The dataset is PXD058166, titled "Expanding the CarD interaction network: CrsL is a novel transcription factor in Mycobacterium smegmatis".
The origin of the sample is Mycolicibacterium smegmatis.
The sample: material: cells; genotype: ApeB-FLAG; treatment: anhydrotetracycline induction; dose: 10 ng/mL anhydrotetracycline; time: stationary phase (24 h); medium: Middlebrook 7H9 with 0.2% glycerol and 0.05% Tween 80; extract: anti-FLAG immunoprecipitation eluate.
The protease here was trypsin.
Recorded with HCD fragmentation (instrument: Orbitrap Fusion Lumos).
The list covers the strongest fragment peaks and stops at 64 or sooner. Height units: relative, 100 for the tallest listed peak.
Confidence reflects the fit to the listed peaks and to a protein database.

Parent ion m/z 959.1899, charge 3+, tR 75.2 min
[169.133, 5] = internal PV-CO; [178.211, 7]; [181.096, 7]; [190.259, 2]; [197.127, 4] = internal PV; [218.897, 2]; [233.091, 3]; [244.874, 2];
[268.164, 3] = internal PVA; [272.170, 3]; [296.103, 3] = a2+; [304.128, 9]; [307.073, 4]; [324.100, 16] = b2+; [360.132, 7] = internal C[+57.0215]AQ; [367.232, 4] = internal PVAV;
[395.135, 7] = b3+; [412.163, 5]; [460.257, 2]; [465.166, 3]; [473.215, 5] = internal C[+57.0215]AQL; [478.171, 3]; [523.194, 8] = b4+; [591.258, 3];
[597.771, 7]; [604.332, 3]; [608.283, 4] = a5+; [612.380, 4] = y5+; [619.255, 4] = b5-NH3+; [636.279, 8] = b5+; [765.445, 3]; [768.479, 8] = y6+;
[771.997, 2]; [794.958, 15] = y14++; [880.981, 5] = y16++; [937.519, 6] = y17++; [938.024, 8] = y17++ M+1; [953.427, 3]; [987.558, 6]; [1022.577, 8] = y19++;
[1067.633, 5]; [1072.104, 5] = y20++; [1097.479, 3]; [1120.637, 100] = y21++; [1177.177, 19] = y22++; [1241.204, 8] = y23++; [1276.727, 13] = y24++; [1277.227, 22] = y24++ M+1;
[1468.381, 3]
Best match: YC[+57.0215]AQLPVAVIGDILGVPEPDRPNILR
Confidence in the match: 90%
PTMs: carbamidomethylation on C2
Chemical formula: C129H211N35O37S
Matched intensity: 76%
Backbone bonds with an ion: 11 of 25
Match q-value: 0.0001
Neutral mass: 2874.548 Da
Order not fixed by the main ion series: Y1-C2, A8-V9, G11-D12, I13-D20, P22-R26